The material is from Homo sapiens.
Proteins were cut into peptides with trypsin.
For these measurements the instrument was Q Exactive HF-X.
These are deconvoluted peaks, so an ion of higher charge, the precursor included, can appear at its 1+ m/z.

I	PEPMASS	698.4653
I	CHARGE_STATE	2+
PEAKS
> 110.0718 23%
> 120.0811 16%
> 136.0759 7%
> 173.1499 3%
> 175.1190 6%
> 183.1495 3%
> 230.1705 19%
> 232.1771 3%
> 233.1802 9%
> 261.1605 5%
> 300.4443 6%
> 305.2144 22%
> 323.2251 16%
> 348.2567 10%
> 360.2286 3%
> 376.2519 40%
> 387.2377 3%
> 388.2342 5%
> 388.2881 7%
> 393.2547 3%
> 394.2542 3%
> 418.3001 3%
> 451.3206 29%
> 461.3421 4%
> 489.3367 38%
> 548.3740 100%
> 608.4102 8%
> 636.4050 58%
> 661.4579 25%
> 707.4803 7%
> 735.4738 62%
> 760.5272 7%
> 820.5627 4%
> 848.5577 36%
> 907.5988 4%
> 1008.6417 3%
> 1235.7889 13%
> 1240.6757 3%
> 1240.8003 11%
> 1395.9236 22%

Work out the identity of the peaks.
- y(1) +K(tmtpro), 451.3206
- y(2) +P, 548.3740
- y(3) +L, 661.4579
- y(4) +V, 760.5272
- y(5) +F, 907.5988
- b(1) +(tmtpro)-A, 376.2519
- b(2) +L, 489.3367
- b(3) +F, 636.4050
- b(4) +V, 735.4738
- b(5) +L, 848.5577
- a(1), 348.2567
- a(2), 461.3421
- a(3), 608.4102
- a(4), 707.4803
- a(5), 820.5627
- parent, 1395.9236
- int(LF), 261.1605
- int(LFV), 360.2286
- immonium F, 120.0811
- intact tag, 305.2144

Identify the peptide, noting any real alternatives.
{"(tmtpro)-ALFVLPK(tmtpro)": 0.99}